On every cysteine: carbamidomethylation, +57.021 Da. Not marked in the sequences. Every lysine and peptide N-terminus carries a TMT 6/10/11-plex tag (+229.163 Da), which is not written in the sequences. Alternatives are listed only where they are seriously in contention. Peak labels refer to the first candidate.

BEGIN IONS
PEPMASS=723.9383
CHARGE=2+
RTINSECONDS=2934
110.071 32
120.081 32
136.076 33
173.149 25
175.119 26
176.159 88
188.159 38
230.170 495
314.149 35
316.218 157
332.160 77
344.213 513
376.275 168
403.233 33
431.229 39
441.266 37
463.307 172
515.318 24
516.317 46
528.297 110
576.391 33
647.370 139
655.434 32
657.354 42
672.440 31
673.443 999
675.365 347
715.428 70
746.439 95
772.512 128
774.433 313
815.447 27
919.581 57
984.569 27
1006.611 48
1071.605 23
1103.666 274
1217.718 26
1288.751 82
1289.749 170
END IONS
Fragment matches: 120.081: imm F | 230.170: tag ion | 314.149: internal-PSF-H2O | 316.218: a1 | 332.160: internal-PSF | 344.213: b1 | 376.275: y1 | 431.229: internal-PSFV | 441.266: b2 | 463.307: y2 | 528.297: b3 | 576.391: y3 | 647.370: a4 | 655.434: y4-H2O | 657.354: b4-H2O | 673.443: y4 | 675.365: b4 | 715.428: parent-NH3++ | 746.439: a5 | 772.512: y5 | 774.433: b5 | 919.581: y6 | 984.569: b7 | 1006.611: y7 | 1071.605: b8 | 1103.666: y8
Sequence: NPSFVPLSK [high]
PTMs: only the fixed ones
Elemental formula: C62[13C]8H113N13[15N]2O17
Calculated mass: 1445.8648 Da
Precursor mass error: -1.9 ppm
Backbone bonds with an ion: 8 of 8
Peptide ends: one end was not made by the enzyme

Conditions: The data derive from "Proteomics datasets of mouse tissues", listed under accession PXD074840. Organism: Mus musculus. Recorded for this sample: strain: C57BL/6N; sex: male and female mixed in TMT set. Proteins were proteolysed with trypsin. Fragment spectra were generated by HCD and measured on Orbitrap Exploris 240.